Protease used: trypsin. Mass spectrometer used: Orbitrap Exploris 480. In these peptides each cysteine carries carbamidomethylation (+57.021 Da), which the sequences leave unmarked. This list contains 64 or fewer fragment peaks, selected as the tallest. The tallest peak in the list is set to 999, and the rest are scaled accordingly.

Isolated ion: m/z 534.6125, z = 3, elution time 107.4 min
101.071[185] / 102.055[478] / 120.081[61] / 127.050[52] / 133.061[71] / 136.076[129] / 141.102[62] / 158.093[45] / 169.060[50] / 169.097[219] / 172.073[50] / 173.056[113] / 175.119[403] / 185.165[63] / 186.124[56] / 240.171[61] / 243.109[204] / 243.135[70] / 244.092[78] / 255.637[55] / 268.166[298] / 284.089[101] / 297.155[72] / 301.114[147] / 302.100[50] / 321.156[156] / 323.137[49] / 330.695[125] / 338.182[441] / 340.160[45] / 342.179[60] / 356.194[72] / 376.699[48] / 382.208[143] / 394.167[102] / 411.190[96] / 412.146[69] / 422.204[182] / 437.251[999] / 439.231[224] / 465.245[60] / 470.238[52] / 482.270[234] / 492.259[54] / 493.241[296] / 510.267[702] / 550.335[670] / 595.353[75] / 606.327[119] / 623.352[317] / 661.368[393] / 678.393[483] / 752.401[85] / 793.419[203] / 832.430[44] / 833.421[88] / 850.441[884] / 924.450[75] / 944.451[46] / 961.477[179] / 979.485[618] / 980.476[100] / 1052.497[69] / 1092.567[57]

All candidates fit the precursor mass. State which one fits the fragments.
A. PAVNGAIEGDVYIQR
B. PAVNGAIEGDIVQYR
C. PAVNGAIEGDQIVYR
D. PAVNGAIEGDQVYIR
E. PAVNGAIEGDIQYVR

C, sequence PAVNGAIEGDQIVYR. Totals of matched b and y ions: 14 for A, 15 for B, 18 for C, 16 for D and 15 for E.

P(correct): 99%
Ions assigned: 175.119: y1+; 338.182: y2+; 437.251: y3+; 550.335: y4+; 678.393: y5+; 793.419: y6+; 850.441: y7+; 979.485: y8+; 1092.567: y9+; 169.097: b2+; 268.166: b3+; 382.208: b4+; 439.231: b5+; 510.267: b6+; 623.352: b7+; 752.401: b8+; 924.450: b10+; 1052.497: b11+; 158.093: y1-NH3+; 321.156: y2-NH3+; 661.368: y5-NH3+; 832.430: y7-H2O+; 833.421: y7-NH3+; 961.477: y8-H2O+; 422.204: b5-NH3+; 492.259: b6-H2O+; 493.241: b6-NH3+; 606.327: b7-NH3+; 141.102: a2+; 240.171: a3+; 482.270: a6+; 595.353: a7+; 172.073: NG internal; 173.056: GD internal; 243.109: NGA internal; 243.135: IE internal; 244.092: DQ internal; 284.089: EGD-H2O internal; 301.114: GDQ internal; 302.100: EGD internal; 342.179: AVNG internal; 356.194: NGAI internal; 101.071: Imm-Q; 102.055: Imm-E; 136.076: Imm-Y